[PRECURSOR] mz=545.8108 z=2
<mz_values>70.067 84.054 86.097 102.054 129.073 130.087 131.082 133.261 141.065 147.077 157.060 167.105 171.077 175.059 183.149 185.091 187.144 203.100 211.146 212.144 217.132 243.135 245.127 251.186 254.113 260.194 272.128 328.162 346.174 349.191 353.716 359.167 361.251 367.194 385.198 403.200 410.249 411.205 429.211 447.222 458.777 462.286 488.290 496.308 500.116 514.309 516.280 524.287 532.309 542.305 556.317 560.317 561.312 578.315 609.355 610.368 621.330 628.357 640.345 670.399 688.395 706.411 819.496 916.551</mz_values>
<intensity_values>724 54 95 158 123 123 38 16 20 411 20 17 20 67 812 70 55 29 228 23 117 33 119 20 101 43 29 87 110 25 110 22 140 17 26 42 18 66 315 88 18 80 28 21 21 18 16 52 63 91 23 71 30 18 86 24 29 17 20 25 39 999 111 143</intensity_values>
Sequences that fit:
1) SSPLPFTTIK - confident
Modified residues: none
Error: +0.0 ppm
Backbone bonds with an ion: 7 of 9
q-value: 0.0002
Protein: Multiple inositol polyphosphate phosphatase 1 (LOC724619, A0A7M7MSW0)
Specificity: one end was not made by the enzyme
Fragment annotation:
y2: 260.194
y3: 361.251
y4: 462.286
y5: 609.355
y6: 706.411
y6^2: 353.716
y7: 819.496
y7^2: 410.249
y8: 916.551
y8^2: 458.777
b3: 272.128
b4: 385.198
y1-17: 130.087
y6-18: 688.395
b2-18: 157.060
b3-18: 254.113
b4-18: 367.194
a2: 147.077
PL-28 internal: 183.149
SP internal: 185.091
TT internal: 203.100
PL internal: 211.146
PF-28 internal: 217.132
PF internal: 245.127
PFT-18 internal: 328.162
PFT internal: 346.174
PFTT internal: 447.222
PLPFT internal: 556.317
imm P: 70.067
imm L/I: 86.097
y5 iso1: 610.368

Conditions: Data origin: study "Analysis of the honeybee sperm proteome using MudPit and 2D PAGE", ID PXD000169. The material is from Apis mellifera. Sample conditions: material: sperm; time: adult male, 2-3 weeks after emergence; method: MudPIT, strong cation exchange then C18, Agilent QTOF. Proteins were digested with trypsin.